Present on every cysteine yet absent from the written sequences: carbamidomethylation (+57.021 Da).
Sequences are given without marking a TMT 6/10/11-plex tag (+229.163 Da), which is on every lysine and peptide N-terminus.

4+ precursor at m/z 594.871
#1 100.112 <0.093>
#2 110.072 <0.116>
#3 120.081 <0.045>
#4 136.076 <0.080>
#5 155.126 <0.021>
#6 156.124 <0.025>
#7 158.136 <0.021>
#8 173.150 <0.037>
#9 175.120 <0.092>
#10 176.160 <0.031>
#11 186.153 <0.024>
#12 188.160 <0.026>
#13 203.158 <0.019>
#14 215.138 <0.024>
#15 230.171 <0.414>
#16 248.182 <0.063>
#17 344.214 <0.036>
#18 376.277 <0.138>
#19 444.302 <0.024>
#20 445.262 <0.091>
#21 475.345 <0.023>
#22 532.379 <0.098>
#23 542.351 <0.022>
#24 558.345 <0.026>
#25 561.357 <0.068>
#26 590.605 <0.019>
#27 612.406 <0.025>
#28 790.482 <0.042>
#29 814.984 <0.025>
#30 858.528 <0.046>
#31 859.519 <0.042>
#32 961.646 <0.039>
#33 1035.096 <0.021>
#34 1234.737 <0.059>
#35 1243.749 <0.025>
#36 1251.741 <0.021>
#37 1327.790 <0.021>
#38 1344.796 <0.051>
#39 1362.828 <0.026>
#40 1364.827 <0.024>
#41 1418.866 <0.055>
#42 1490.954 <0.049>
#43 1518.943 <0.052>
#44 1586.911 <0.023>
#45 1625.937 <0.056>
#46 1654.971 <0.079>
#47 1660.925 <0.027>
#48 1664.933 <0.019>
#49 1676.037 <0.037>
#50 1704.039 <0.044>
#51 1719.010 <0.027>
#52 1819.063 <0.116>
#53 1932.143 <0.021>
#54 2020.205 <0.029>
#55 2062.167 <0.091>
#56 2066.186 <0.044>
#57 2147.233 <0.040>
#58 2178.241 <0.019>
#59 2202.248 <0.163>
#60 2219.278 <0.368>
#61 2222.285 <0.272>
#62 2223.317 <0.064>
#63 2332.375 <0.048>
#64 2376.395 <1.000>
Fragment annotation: 376.28 [y1 +K]; 561.36 [y3 +GQ]; 858.53 [y6 +PSL]; 1518.94 [b8]; 814.98 [y11-NH3(2+)]; 1490.95 [a8]; 590.61 [precursor-NH3(4+)]; 230.17 [cleaved tag]
Matches:
  SGKETSKLPSLGQK (tentative)

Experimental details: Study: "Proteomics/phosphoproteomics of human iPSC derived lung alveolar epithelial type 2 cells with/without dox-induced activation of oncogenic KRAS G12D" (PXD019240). Derived from Homo sapiens. Conditions of this sample: strain: iPSC line with NKX2-1 GFP and SFTPC tdTomato reporters; material: iPSC-derived alveolar epithelial type 2 cells; genotype: doxycycline-inducible KRAS G12D in AAVS1; extract: whole proteome; tmt mix: doxycycline vs vehicle. The protein sample was treated with trypsin for digestion. Mass spectrometer used: Q Exactive HF-X. Note that fragments of known charge are reported as if singly charged.